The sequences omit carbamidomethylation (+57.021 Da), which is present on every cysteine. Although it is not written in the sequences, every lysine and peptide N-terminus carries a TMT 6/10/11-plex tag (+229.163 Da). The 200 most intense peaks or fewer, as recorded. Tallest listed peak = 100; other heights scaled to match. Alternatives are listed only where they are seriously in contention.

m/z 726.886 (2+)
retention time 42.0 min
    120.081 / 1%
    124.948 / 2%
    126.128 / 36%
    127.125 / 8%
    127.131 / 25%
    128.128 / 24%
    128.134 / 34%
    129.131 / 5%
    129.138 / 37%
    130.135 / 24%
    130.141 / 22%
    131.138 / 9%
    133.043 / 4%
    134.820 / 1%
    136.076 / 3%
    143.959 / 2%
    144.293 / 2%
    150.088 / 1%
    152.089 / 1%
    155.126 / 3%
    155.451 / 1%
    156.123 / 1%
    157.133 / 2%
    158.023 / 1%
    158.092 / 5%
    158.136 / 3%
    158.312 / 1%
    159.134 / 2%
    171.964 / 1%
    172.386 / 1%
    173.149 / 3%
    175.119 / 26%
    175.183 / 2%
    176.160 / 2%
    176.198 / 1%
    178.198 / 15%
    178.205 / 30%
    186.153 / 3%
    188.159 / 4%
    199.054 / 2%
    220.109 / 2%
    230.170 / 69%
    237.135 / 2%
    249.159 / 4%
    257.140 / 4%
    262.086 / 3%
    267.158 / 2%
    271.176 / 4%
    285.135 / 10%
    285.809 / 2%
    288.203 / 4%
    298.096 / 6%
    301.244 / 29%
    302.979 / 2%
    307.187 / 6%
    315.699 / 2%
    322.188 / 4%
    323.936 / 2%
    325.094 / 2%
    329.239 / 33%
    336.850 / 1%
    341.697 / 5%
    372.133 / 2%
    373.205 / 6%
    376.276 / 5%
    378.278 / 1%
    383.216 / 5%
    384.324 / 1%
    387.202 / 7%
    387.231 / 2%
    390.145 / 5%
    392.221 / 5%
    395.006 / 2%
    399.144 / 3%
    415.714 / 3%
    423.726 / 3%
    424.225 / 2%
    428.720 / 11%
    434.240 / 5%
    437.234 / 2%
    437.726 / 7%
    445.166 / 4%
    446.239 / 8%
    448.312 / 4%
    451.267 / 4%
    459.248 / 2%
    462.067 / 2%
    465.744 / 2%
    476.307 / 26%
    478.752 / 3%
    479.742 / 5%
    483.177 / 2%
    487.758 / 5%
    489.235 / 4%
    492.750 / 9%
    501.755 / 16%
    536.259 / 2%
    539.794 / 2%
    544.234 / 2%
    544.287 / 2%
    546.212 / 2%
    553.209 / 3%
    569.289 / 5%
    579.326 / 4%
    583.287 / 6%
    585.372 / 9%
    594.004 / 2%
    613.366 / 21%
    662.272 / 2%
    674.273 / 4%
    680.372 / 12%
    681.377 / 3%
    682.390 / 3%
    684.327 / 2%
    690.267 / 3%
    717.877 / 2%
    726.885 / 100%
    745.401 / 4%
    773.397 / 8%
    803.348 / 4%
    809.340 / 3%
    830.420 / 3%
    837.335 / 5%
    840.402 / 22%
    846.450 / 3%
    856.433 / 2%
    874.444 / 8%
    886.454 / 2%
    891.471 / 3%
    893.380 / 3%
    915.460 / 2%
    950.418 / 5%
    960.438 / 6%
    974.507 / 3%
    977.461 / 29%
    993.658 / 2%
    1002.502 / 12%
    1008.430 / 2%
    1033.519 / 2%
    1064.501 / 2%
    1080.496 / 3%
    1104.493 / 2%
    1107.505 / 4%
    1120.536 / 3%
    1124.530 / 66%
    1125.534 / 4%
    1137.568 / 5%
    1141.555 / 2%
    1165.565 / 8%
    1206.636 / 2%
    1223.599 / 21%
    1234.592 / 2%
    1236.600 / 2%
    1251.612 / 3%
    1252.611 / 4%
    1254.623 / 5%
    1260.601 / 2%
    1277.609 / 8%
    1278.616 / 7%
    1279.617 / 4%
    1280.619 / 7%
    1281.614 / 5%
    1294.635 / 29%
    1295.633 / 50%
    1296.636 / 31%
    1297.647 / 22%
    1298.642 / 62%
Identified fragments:
y1 175.12
y2 288.20
y3 451.27
y4 579.33
y5 680.37
y6 840.40
y7 977.46
y7++ 489.24
y8 1124.53
b1 329.24
b2 476.31
b3 613.37
b4 773.40
b4++ 387.20
b5 874.44
b5++ 437.73
b6 1002.50
b6++ 501.76
b7 1165.57
b7++ 583.29
y1-NH3 158.09
y2-NH3 271.18
y3-NH3 434.24
y7-NH3 960.44
y8-NH3 1107.51
b5-H2O 856.43
b5-H2O++ 428.72
b6-H2O++ 492.75
a1 301.24
a2 448.31
a3 585.37
a4 745.40
a5 846.45
a6 974.51
a7 1137.57
prec-H2O++ 717.88
prec++ 726.89
int. FH-CO 257.14
int. CT 262.09
int. FH 285.14
int. HC 298.10
int. CTQ-H2O 372.13
int. CTQ 390.15
int. HCT 399.14
int. FHC 445.17
int. FHCT 546.21
int. CTQY 553.21
imm F 120.08
imm C(cam) 133.04
imm Y 136.08
whole tag 230.17
tag reporter 126.13
tag reporter 127.13
tag reporter 127.13
tag reporter 128.13
tag reporter 128.13
tag reporter 129.13
tag reporter 129.14
tag reporter 130.14
tag reporter 130.14
tag reporter 131.14
y5 isotope 681.38
y8 isotope 1125.53
ID: VFHCTQYIR (99%)
Modified residues: only the fixed ones; Share of listed intensity explained: 62%; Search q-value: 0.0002; From protein: Phenylalanine-4-hydroxylase (Pah, P16331); Protein positions: 262-270; Taxon: Mus musculus; Observed mass: 1451.757 Da; Residues the ladder does not order: none

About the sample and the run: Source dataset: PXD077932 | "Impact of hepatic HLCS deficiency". Origin (species): Mus musculus. Sample conditions: run type: fraction series; material: liver; genotype: Hlcs floxed; time: 24 h fasted; tmt mix: eGFP-injected control and iCre-injected Hlcs liver knockout; fraction: 7. enzyme=trypsin. How were the spectra acquired? On Orbitrap Fusion Lumos, using HCD.